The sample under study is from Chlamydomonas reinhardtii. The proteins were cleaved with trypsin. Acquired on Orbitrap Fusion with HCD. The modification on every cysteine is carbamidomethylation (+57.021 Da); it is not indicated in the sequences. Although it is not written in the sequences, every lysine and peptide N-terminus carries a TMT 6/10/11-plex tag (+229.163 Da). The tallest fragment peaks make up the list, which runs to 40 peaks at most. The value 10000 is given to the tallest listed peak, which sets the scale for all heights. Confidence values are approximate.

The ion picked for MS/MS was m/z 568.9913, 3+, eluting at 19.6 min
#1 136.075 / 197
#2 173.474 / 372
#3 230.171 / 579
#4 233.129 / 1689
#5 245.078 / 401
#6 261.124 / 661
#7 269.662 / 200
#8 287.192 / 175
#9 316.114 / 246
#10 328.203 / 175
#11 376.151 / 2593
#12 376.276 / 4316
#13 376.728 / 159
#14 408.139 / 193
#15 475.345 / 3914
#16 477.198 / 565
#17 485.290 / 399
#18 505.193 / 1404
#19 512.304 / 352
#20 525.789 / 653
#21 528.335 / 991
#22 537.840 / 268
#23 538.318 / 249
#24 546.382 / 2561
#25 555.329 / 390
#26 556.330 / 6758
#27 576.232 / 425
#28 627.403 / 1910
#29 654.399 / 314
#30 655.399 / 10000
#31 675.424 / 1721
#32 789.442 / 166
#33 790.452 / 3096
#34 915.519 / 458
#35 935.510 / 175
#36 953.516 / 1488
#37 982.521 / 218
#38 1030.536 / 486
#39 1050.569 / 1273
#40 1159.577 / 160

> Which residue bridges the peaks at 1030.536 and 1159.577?
The residue mass of glutamate (E) is 129.043, which matches the gap of 129.041.

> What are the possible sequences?
* GPTAVPYDEAVK, probability 99%

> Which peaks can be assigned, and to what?
376.276 is y1; 475.345 is y2; 546.382 is y3; 675.424 is y4; 790.452 is y5; 953.516 is y6; 1050.569 is y7; 525.789 is y7²⁺; 287.192 is b1; 485.290 is b3; 556.330 is b4; 655.399 is b5; 915.519 is b7; 1030.536 is b8; 1159.577 is b9; 935.510 is y6-H2O; 538.318 is b4-H2O; 528.335 is a4; 627.403 is a5; 233.129 is PY-CO internal; 245.078 is DE internal; 261.124 is PY internal; 316.114 is DEA internal; 376.151 is PYD internal; 408.139 is YDE internal; 505.193 is PYDE internal; 576.232 is PYDEA internal; 136.075 is imm. Y; 230.171 is whole tag

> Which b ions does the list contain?
b1, b3, b4, b5, b7, b8 and b9.

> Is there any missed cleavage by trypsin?
No.

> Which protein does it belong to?
Uncharacterized protein (CHLRE_07g351050v5, A0A2K3DLC5), residues 17 to 28.